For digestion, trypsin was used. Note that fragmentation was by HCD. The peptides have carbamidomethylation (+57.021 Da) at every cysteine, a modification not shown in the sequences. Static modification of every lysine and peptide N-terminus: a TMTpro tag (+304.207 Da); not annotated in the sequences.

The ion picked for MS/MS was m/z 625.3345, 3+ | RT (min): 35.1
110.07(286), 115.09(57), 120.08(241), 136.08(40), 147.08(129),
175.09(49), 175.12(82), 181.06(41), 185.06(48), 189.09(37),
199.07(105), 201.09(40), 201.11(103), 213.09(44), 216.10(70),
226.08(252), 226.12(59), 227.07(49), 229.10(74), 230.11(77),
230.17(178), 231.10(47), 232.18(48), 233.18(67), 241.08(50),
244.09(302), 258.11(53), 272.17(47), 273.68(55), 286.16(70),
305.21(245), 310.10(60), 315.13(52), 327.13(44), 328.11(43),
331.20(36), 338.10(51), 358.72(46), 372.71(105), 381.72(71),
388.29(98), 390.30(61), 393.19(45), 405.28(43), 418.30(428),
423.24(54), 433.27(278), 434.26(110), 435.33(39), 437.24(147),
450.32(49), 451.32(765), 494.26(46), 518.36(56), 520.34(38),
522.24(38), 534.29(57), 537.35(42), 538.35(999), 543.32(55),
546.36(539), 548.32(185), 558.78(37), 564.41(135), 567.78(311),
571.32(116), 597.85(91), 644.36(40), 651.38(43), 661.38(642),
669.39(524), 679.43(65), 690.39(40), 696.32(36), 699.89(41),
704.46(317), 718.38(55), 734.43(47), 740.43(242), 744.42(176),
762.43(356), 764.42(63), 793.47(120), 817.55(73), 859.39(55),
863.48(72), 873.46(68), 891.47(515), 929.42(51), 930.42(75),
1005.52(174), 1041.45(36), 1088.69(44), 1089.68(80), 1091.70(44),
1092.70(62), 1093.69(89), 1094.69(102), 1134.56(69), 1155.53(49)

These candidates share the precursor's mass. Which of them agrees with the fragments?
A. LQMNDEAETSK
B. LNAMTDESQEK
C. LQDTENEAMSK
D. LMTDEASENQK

Answer: C
Number of matched b and y ions: 4 for A, 2 for B, 11 for C and 2 for D.

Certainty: confident
Peak annotations: y2+ at 538.35, y1+ at 451.32, b3+ at 661.38, b2+ at 546.36, y3+ at 669.39, b5+ at 891.47, b1+ at 418.30, b4+ at 762.43, int(QD) at 244.09, cleaved tag at 305.21, y4+ at 740.43, b4-H2O+ at 744.42, b6+ at 1005.52, a5+ at 863.48, int(QD-CO) at 216.10, b7+ at 1134.56, b5-H2O+ at 873.46, a1+ at 390.30, a2+ at 518.36, int(NEA) at 315.13, a4+ at 734.43, int(TE) at 231.10, int(TE-H2O) at 213.09, y3-H2O+ at 651.38, b3-NH3+ at 644.36, int(EA) at 201.09, y2-H2O+ at 520.34